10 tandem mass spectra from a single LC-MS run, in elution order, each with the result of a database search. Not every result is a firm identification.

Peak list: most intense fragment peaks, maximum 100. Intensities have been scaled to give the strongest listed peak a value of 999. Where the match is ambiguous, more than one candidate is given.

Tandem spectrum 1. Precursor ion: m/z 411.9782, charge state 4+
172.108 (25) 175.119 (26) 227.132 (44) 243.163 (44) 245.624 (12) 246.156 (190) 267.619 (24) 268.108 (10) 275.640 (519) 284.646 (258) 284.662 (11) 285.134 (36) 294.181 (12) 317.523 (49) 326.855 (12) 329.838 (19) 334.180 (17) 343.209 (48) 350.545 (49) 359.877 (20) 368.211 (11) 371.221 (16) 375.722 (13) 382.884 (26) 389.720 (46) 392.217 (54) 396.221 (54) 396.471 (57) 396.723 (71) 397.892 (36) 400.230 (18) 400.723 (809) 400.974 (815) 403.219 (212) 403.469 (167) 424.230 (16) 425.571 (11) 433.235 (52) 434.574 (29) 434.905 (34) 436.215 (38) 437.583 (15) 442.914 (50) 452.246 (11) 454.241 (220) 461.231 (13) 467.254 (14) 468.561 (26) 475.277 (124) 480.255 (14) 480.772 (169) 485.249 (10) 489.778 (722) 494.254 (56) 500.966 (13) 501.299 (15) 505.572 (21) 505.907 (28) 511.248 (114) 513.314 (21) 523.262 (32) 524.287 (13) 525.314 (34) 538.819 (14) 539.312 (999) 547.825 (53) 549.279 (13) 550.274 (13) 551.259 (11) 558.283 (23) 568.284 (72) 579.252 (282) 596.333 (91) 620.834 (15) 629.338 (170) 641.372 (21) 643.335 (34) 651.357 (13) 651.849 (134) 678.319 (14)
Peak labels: b(10)++ = 539.31 | b(9)++ = 489.78 | y(5)++ = 284.65 | y(4) = 454.24 | y(2) = 246.16 | b(9)-H2O++ = 480.77 | b(12)++ = 651.85 | b(11)++ = 596.33 | y(5) = 568.28 | y(9)-NH3++ = 494.25 | b(8)++ = 433.24 | b(3) = 343.21 | b(7)++ = 389.72 | b(11)+++ = 397.89 | b(12)-NH3++ = 643.34 | b(12)+++ = 434.91 | y(1) = 175.12 | b(3)++ = 172.11 | y(10)-NH3++ = 558.28 | b(5) = 513.31 | b(6) = 641.37 | b(10)+++ = 359.88 | b(4) = 400.23 | y(6)++ = 334.18 | b(8)-H2O++ = 424.23 | b(13)+++ = 467.25 | b(9)+++ = 326.86 | y(5)-NH3 = 551.26
Plausible peptides: {"SRVGIQHSLVNQ[-17.0265]PAR": "70%"}

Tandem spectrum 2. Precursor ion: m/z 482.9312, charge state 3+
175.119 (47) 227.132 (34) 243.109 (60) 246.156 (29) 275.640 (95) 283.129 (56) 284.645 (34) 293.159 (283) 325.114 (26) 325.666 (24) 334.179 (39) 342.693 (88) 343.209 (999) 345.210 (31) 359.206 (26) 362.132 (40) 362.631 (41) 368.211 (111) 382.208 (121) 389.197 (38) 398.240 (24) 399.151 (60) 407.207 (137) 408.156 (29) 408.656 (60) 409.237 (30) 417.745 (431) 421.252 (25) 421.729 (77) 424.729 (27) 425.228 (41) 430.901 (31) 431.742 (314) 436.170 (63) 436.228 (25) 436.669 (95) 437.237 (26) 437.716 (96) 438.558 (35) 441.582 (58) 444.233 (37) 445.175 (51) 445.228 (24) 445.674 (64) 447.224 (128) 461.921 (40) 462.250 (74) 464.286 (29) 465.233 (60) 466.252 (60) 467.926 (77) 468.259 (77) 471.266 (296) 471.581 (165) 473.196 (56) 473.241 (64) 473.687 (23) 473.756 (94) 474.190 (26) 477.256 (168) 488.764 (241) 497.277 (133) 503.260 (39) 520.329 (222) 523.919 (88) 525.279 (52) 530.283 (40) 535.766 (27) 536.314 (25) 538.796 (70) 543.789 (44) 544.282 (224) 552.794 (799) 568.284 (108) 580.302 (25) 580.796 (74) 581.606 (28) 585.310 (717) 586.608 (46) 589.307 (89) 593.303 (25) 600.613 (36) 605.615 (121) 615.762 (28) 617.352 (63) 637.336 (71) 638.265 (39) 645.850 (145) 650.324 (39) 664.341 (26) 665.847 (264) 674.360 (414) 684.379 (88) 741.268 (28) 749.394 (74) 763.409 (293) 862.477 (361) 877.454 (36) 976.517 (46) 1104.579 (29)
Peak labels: y(3) = 343.21 | b(10)++ = 552.79 | y(5) = 585.31 | y(12)++ = 674.36 | b(8) = 862.48 | b(8)++ = 431.74 | y(4) = 471.27 | b(7) = 763.41 | y(5)++ = 293.16 | y(12)-NH3++ = 665.85 | b(9)++ = 488.76 | b(10)-NH3++ = 544.28 | p-NH3+++ = 477.26 | y(11)++ = 645.85 | b(7)++ = 382.21 | y(5)-NH3 = 568.28 | y(10)++ = 589.31 | y(6)++ = 342.69 | y(6) = 684.38 | y(10)-NH3++ = 580.80 | y(11)-NH3++ = 637.34 | internal NQ = 243.11 | y(9)++ = 525.28 | y(1) = 175.12 | b(9) = 976.52 | b(10)-H2O++ = 543.79 | b(6) = 650.32 | y(6)-NH3++ = 334.18 | y(5)-NH3++ = 284.65 | y(11)+++ = 430.90 | b(10) = 1104.58 | y(2) = 246.16 | y(10)-H2O++ = 580.30 | internal GIQH = 436.23 | b(4) = 398.24 | b(6)++ = 325.67
Plausible peptides: {"VGIQHS[+27.9949]LVNQPAR": "90%"}

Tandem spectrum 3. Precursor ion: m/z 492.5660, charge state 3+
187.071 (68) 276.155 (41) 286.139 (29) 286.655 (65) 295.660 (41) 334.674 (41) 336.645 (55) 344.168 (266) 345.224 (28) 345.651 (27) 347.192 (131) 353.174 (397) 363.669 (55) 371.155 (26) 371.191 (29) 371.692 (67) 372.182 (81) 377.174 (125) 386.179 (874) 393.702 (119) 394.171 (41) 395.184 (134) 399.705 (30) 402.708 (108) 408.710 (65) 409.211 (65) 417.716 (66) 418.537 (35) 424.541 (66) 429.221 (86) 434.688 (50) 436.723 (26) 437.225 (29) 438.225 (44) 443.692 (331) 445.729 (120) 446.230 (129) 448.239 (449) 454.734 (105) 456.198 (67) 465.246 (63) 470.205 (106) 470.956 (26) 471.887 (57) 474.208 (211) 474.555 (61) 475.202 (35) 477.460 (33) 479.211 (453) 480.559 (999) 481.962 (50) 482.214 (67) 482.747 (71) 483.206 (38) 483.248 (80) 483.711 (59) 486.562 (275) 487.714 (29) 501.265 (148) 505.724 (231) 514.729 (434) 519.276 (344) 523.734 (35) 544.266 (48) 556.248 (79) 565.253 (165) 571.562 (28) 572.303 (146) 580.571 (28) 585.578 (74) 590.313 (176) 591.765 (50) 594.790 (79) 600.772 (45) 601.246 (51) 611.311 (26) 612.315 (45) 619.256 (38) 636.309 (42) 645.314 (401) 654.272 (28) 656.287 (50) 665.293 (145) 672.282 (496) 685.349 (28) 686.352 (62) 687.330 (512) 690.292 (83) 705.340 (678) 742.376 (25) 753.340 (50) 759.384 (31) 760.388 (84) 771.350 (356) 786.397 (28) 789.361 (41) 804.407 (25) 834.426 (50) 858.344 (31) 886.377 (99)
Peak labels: y(7) = 705.34 | y(7)-H2O = 687.33 | b(7) = 672.28 | y(4) = 448.24 | y(13)++ = 645.31 | y(7)++ = 353.17 | b(8) = 771.35 | y(5) = 519.28 | p-H2O+++ = 486.56 | y(7)-H2O++ = 344.17 | y(6) = 590.31 | y(5)-H2O = 501.27 | y(6)-H2O = 572.30 | y(3) = 347.19 | y(8)-H2O++ = 393.70 | y(8)++ = 402.71 | b(9) = 886.38 | y(9)-H2O++ = 429.22 | y(12)++ = 594.79 | b(2) = 187.07 | y(6)-H2O++ = 286.66 | b(6) = 601.25 | b(8)-H2O = 753.34 | y(11)++ = 544.27 | y(9)++ = 438.23 | y(13)-H2O++ = 636.31 | y(2) = 276.16 | y(6)++ = 295.66 | internal AVD = 286.14 | b(7)-H2O = 654.27 | y(8)-H2O = 786.40 | b(4)-H2O = 371.16 | y(8) = 804.41
Plausible peptides: {"GETTTE[-18.0106]AVDAATAEK": "35%", "GETTT[-18.0106]EAVDAATAEK": "30%", "GETTTEAVD[-18.0106]AATAEK": "10%", "GETT[-18.0106]TEAVDAATAEK": "5%"}
The fragments leave the site open.

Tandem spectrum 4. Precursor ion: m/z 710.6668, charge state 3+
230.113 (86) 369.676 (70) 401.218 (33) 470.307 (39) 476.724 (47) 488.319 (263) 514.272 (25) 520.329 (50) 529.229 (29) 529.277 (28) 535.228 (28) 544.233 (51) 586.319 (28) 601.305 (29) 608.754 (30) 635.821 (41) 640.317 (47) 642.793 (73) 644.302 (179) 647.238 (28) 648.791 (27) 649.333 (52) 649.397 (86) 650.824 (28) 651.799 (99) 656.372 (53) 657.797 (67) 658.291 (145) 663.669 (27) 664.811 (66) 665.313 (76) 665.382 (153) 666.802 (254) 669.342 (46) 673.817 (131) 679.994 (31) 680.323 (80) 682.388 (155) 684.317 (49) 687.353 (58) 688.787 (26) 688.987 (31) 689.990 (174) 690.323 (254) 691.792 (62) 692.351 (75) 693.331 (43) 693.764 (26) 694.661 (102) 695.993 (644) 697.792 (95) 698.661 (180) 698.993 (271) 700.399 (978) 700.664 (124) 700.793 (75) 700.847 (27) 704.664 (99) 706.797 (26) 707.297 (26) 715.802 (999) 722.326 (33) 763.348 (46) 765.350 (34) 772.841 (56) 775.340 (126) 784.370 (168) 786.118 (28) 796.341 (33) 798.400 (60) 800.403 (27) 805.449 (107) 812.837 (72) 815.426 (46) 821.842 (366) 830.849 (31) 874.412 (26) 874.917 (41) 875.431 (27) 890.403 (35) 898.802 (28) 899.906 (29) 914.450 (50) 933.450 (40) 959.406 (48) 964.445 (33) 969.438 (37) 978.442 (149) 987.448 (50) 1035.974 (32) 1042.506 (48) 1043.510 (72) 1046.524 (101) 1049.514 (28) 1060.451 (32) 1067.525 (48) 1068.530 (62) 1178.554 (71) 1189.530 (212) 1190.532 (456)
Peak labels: b(14)++ = 715.80 | y(6) = 700.40 | b(16)++ = 821.84 | y(4) = 488.32 | b(8) = 784.37 | y(6)-H2O = 682.39 | b(19)++ = 978.44 | b(13)++ = 658.29 | y(12)++ = 673.82 | p-H2O+++ = 704.66 | y(12)-H2O++ 13C = 665.31 | b(16)-H2O++ = 812.84 | y(12)-H2O++ = 664.81 | y(7)-NH3 = 798.40 | y(19)++ = 987.45 | y(7) = 815.43 | y(4)-H2O = 470.31 | b(19)-H2O++ = 969.44 | y(14)-H2O++ = 765.35 | y(13)-NH3++ = 722.33 | b(12)++ = 608.75 | y(5)-NH3 = 586.32 | b(11) = 1049.51 | internal PPAE[+37.9469]VD = 647.24 | b(14)-H2O++ 13C = 707.30 | b(14)-H2O++ = 706.80
Plausible peptides: {"RGNPASSNPPAEVDPDTVLR with a calcium ion in place of two protons (+37.947 Da) (unlocalised)": "40%"}

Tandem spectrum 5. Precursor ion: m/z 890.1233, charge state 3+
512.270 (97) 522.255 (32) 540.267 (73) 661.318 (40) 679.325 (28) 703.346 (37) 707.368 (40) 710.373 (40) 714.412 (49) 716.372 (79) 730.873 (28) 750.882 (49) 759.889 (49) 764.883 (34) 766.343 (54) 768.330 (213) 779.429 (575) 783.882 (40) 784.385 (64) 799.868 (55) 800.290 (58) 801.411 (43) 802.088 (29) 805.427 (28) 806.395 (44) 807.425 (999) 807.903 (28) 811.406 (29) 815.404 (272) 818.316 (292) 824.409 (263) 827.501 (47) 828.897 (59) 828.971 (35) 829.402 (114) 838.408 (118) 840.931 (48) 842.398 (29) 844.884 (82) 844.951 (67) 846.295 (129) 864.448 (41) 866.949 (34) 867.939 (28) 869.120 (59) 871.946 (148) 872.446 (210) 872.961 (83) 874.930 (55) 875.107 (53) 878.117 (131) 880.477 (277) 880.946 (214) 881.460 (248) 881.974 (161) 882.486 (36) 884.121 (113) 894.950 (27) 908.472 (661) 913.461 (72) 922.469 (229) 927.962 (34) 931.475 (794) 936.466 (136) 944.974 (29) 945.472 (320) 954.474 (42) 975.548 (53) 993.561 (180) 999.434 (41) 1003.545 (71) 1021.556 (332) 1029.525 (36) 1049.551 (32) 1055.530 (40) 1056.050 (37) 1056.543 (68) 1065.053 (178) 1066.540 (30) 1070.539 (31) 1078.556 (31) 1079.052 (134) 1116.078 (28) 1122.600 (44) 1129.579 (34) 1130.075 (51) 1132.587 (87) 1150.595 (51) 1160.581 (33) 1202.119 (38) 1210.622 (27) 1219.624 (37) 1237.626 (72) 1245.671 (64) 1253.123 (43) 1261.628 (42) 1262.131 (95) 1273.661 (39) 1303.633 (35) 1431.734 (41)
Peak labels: no assignments
Plausible peptides: unknown

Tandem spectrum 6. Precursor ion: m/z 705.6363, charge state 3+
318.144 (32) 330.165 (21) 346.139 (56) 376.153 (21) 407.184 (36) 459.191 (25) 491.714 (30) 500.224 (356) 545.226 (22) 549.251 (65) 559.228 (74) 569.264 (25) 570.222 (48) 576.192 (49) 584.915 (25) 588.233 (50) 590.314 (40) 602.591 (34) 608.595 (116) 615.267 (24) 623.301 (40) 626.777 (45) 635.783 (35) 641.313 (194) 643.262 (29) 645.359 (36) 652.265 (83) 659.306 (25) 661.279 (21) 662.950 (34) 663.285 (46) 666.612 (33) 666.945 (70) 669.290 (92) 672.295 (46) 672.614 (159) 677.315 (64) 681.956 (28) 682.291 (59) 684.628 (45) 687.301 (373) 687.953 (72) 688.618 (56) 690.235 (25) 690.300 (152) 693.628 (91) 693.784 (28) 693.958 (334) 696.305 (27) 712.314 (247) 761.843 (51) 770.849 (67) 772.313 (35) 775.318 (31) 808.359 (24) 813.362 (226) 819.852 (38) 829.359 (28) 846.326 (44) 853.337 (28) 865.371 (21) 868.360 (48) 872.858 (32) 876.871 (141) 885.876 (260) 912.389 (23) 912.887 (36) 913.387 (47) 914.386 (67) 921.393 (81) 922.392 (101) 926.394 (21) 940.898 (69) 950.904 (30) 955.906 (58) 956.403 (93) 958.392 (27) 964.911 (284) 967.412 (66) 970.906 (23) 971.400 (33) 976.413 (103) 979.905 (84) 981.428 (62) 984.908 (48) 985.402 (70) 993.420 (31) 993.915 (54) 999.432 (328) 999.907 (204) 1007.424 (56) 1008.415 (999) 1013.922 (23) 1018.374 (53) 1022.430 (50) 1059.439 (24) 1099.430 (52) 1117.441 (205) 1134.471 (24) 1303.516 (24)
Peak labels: y(8)++ = 500.22 | y(8) = 999.43 | y(6) = 712.31 | y(7) = 813.36 | y(16)++ = 876.87 | y(17)+++ = 608.60 | y(18)-NH3++ = 985.40 | y(5) = 549.25 | y(8)-H2O = 981.43 | b(3)-NH3 = 346.14 | y(18)++ = 993.92 | b(11)-NH3 = 1099.43 | y(18)-H2O++ = 984.91 | y(16)-NH3++ = 868.36 | y(17)++ 13C2 = 913.39 | y(18)+++ 13C = 663.29 | y(11)-H2O++ = 626.78 | y(15)++ = 819.85 | y(7)++ = 407.18 | y(17)++ 13C = 912.89 | y(11)++ = 635.78 | y(18)+++ = 662.95 | y(8)-NH3++ = 491.71 | y(10)-H2O++ = 569.26 | y(16)+++ = 584.92 | y(17)++ = 912.39
Plausible peptides: {"QYANDN[-17.0265]GVDGVWTYDDATK": "35%", "QYAN[-17.0265]DNGVDGVWTYDDATK": "35%"}
The fragments leave the site open.

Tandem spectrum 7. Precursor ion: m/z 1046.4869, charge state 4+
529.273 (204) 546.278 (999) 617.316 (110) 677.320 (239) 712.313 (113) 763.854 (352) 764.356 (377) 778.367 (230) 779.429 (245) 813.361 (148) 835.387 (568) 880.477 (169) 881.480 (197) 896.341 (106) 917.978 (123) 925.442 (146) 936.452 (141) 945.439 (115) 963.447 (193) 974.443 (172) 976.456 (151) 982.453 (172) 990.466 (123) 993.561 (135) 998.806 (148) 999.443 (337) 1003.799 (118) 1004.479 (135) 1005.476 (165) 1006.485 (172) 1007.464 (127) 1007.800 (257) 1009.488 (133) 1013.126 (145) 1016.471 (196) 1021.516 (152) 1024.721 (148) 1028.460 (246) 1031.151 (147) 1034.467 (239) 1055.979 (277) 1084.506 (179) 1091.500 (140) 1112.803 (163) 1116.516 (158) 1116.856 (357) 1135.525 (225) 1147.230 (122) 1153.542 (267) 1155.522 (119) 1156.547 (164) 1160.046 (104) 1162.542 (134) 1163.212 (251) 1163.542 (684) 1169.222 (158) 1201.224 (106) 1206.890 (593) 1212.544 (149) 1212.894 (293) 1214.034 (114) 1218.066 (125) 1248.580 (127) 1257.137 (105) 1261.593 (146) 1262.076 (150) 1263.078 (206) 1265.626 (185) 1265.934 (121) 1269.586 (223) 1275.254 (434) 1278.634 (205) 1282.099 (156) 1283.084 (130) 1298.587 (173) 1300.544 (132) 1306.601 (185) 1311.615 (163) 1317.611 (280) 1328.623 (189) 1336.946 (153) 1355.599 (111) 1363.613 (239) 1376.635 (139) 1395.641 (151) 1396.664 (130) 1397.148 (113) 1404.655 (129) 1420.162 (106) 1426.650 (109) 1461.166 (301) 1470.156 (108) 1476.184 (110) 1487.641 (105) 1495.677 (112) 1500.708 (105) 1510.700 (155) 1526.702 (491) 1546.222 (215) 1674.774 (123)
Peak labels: y(4) = 546.28 | y(10) 13C = 1163.54 | y(7) = 835.39 | b(15) = 1526.70 | b(15)++ 13C = 764.36 | b(15)++ = 763.85 | b(29)++ = 1461.17 | b(26)++ = 1317.61 | b(20)++ = 1055.98 | y(5) = 677.32 | y(6) = 778.37 | b(31)++ = 1546.22 | b(5) = 529.27 | y(8) = 963.45 | y(25)++ = 1328.62 | b(25)++ = 1282.10 | b(30)++ = 1510.70 | b(10)-H2O = 936.45 | y(9) = 1091.50 | y(10) = 1162.54 | b(28)++ = 1396.66 | b(24)++ = 1218.07 | b(19)++ = 990.47 | y(8)-H2O = 945.44
Plausible peptides: {"DRVSAPPGSSAQQNMPPQMMGGPIQASAEVAQQGTMWQGR selected as M+1": "90%"}

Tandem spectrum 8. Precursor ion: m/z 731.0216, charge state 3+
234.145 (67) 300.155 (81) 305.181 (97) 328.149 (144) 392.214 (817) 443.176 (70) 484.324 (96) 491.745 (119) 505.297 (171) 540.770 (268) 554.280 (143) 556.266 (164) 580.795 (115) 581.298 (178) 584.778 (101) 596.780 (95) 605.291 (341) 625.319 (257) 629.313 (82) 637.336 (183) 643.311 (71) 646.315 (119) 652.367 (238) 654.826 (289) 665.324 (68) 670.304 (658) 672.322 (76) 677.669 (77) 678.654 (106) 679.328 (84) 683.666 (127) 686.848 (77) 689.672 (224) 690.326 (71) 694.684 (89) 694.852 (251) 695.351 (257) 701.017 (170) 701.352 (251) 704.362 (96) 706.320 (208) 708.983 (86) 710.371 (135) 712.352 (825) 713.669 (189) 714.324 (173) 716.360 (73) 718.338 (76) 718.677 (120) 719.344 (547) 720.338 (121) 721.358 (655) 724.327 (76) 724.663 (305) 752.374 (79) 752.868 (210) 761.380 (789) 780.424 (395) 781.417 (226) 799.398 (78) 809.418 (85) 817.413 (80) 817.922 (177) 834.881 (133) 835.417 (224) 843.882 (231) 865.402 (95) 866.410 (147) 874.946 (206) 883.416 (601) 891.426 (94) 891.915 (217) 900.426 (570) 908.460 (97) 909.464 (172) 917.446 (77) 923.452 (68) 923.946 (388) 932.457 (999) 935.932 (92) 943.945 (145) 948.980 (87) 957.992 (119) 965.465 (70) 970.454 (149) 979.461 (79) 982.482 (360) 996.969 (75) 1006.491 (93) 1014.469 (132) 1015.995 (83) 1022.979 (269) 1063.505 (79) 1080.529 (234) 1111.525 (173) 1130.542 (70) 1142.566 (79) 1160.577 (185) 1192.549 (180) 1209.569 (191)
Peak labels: y(17)++ = 932.46 | y(4) = 392.21 | y(14)++ = 761.38 | b(6) = 670.30 | b(8) = 883.42 | y(7) = 780.42 | y(17)-NH3++ = 923.95 | b(9) = 982.48 | y(11)++ = 605.29 | y(12)++ = 654.83 | y(10)++ = 540.77 | y(13)-H2O++ = 695.35 | y(6) = 652.37 | y(10) = 1080.53 | y(14)-NH3++ = 752.87 | y(16)++ = 874.95 | y(11) = 1209.57 | y(11)-NH3 = 1192.55 | y(15)++ = 817.92 | b(10) = 1111.53 | y(8) = 909.46 | y(5) = 505.30 | b(3) = 328.15 | y(12)-NH3++ = 646.32 | y(3) = 305.18 | y(13)++ = 704.36 | y(11)-NH3++ = 596.78 | b(8)-H2O = 865.40 | y(9)-NH3 = 1006.49 | a(3) = 300.16 | y(14)-H2O++ = 752.37 | y(10)-NH3 = 1063.51 | y(18)++ = 996.97 | b(9)-NH3 = 965.47 | b(4) = 443.18 | y(17)-H2O++ = 923.45 | y(2) = 234.15
Plausible peptides: {"[+27.9949]-LGEDNINVVEGNEQFISASK": "25%"}

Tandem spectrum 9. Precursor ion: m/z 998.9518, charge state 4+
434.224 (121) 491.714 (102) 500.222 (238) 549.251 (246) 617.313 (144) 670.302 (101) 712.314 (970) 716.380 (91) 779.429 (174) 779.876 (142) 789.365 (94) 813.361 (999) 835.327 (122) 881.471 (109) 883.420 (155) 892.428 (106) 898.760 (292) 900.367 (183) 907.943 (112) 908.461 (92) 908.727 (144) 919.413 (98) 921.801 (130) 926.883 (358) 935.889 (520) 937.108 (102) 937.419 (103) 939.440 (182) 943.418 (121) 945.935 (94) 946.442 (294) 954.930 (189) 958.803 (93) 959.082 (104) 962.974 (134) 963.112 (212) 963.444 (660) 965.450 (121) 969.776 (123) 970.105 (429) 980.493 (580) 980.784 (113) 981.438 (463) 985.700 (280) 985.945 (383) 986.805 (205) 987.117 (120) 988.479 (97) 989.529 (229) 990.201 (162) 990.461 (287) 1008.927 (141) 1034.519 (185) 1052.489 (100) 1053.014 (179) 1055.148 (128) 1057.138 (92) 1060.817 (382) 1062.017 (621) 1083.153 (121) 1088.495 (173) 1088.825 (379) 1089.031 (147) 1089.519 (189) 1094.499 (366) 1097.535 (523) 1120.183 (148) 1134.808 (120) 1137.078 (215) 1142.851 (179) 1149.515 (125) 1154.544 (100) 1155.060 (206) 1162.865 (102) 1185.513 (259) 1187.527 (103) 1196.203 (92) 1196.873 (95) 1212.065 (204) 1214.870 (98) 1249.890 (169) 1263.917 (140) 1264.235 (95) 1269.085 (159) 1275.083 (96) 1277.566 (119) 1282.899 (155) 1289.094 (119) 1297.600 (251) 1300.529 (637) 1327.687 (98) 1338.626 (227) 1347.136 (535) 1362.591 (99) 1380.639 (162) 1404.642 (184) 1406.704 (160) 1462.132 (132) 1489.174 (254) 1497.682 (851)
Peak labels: y(7) = 813.36 | y(6) = 712.31 | b(29)++ = 1497.68 | y(11) = 1300.53 | b(20)++ = 1062.02 | b(19)++ = 980.49 | b(26)++ = 1347.14 | b(21)++ = 1097.54 | y(17)++ = 935.89 | y(8)-H2O = 981.44 | b(30)+++ = 1060.82 | b(31)+++ = 1094.50 | y(17)-H2O++ = 926.88 | y(10) = 1185.51 | b(29)-NH3++ = 1489.17 | b(25)++ = 1297.60 | y(5) = 549.25 | y(8)++ = 500.22 | b(26)-NH3++ = 1338.63 | b(23)++ = 1212.07 | b(27)++ = 1404.64 | y(16)++ = 900.37 | b(20)-H2O++ = 1053.01 | b(24)++ = 1269.09 | b(36)+++ = 1282.90 | b(21)-NH3++ = 1089.03 | y(4) = 434.22 | b(25)-NH3++ = 1289.09 | b(18)-NH3++ = 907.94 | y(8)-NH3++ = 491.71 | b(8) = 789.37
Plausible peptides: {"GETTTEAVDAATAE[-18.0106]KVFKQYANDNGVDGEWTYDDATK": "10%", "GETTTEAVD[-18.0106]AATAEKVFKQYANDNGVDGEWTYDDATK": "10%", "GETTTEAVDAAT[-18.0106]AEKVFKQYANDNGVDGEWTYDDATK": "10%"}
The fragments leave the site open.

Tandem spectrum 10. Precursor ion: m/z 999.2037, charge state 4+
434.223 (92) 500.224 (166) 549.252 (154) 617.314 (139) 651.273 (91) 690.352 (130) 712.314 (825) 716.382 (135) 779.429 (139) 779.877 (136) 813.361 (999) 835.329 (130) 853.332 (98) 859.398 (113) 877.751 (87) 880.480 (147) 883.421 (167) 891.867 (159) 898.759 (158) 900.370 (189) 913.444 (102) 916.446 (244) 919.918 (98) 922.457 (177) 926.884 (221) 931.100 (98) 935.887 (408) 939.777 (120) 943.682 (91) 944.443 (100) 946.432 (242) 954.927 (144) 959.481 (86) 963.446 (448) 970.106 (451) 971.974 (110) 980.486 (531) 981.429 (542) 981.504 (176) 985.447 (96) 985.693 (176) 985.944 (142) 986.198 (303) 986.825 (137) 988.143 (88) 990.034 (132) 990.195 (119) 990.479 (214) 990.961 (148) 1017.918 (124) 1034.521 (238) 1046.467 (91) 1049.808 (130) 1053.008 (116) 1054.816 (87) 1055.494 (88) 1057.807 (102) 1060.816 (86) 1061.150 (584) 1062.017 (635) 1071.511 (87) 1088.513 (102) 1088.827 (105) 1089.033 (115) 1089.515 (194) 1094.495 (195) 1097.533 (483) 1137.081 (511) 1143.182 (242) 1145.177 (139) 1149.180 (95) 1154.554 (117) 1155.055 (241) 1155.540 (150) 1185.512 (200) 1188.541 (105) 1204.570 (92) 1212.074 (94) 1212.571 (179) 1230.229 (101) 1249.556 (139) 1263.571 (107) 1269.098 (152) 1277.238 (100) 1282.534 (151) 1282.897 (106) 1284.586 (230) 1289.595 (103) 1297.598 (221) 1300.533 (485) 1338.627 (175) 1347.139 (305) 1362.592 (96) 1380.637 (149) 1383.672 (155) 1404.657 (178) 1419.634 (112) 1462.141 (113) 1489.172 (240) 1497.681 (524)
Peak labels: y(7) = 813.36 | y(6) = 712.31 | b(30)+++ = 1061.15 | y(8)-H2O = 981.43 | y(11) = 1300.53 | y(17)++ = 935.89 | b(18)-H2O++ = 916.45 | b(22)++ = 1155.06 | b(29)-H2O++ = 1489.17 | y(17)-H2O++ = 926.88 | y(10) = 1185.51 | b(21)-NH3++ = 1089.52 | y(16)++ = 900.37 | b(23)++ = 1212.57 | b(26)-H2O++ = 1338.63 | y(8)++ = 500.22 | y(16)-NH3++ = 891.87 | b(26)+++ = 898.76 | y(5) = 549.25 | y(11)-H2O = 1282.53 | b(18)+++ = 617.31 | b(35)+++ = 1249.56 | b(21)-H2O++ = 1089.03 | b(19)-H2O++ = 971.97 | b(25)-NH3++ = 1289.60 | b(32)+++ = 1149.18 | y(4) = 434.22 | b(11) = 1046.47
Plausible peptides: {"GETTTEAVDAATAEKVFKQ[-17.0265]YANDNGVDGEWTYDDATK": "25%", "GETTTEAVDAATAEKVFKQYAN[-17.0265]DNGVDGEWTYDDATK": "5%"}
The fragments leave the site open.

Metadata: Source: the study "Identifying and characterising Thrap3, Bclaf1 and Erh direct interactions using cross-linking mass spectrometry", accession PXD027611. Source organism: Mus musculus. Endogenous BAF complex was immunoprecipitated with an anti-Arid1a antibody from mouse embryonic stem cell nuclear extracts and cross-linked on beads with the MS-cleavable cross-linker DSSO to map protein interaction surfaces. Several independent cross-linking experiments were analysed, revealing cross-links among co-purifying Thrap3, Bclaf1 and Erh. The proteins were cleaved with trypsin. Fragmentation: CID; instrument: Orbitrap Fusion Lumos.